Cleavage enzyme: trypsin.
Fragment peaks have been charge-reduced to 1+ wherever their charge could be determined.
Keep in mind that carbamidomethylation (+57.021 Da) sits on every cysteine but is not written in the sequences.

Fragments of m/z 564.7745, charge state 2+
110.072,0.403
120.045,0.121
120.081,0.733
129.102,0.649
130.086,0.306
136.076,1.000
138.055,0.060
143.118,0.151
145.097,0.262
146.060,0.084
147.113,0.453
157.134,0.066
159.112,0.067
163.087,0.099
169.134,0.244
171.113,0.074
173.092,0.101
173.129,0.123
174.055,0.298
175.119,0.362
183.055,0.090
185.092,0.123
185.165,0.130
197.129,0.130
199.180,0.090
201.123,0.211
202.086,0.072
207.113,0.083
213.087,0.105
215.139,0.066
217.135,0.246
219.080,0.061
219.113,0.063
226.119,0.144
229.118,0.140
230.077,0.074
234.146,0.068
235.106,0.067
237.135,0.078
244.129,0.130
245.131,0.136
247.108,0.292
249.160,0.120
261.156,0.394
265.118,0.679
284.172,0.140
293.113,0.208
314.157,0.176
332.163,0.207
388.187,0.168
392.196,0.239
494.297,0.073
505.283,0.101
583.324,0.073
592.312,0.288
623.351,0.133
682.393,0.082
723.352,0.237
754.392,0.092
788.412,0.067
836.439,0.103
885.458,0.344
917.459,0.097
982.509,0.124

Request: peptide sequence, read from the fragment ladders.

For precursor m/z 564.7745 and charge 2+: neutral mass 1127.534 Da.

y series, reading in from the C-terminus, initial value water plus a proton (19.018):
y1 147.113: +128.095 = K
y2 261.156: +114.043 = N
y3 392.196: +131.040 = M
y4 505.283: +113.087 = L/I
y5 592.312: +87.029 = S
y6 723.352: +131.040 = M
y7 836.439: +113.087 = L/I
What remains between the final y ion and the whole peptide (MH+)? 292.10 = a gap that fits E + Y (order open)

The steps fix (292.10 Da)LMSLMNK, where a mass stands for residues that they leave open. L stands for leucine or isoleucine, which have the same mass.

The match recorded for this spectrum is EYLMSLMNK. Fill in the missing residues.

- EY: calculated 292.106, observed 292.10
Its calculated mass is 1127.536 Da, and the precursor gives 1127.534.

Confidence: confident
Identified fragments:
136.076,Y immonium
265.118,a2
129.102,y1-H2O
147.113,y1
261.156,y2
130.086,y1-NH3
592.312,y5
392.196,y3
723.352,y6
293.113,b2
332.163,LMS internal
388.187,b3-H2O
244.129,y2-NH3
836.439,y7
505.283,y4